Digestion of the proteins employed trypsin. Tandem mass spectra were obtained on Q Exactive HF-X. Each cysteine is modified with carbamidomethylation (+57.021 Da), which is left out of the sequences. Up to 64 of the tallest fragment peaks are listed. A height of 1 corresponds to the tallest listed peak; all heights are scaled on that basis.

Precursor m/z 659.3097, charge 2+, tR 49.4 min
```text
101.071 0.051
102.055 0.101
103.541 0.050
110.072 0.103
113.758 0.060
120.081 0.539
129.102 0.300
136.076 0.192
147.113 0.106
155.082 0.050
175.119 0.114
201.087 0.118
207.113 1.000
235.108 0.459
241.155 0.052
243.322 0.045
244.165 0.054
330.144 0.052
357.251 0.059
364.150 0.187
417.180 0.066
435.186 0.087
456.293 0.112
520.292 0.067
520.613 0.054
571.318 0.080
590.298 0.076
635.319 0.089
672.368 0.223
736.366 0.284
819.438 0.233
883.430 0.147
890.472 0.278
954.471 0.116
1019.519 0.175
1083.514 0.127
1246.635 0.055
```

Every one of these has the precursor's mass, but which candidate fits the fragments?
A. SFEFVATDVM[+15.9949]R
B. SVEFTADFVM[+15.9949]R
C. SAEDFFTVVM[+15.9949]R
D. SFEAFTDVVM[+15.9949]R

D, SFEAFTDVVM[+15.9949]R. b and y ions that find a matching peak: 5 for A, 1 for B, 2 for C and 10 for D.

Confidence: high, 99%
Matched peaks: 207.113 (a2+); 120.081 (F immonium); 235.108 (b2+); 736.366 (y6+); 890.472 (y8-CH4SO+); 819.438 (y7-CH4SO+); 672.368 (y6-CH4SO+); 364.150 (b3+); 1019.519 (y9-CH4SO+); 883.430 (y7+); 1083.514 (y9+); 201.087 (internal-EA); 954.471 (y8+); 175.119 (y1+); 456.293 (y4-CH4SO+); 102.055 (E immonium); 635.319 (y5+); 435.186 (b4+); 571.318 (y5-CH4SO+); 520.292 (y4+); 417.180 (b4-H2O+)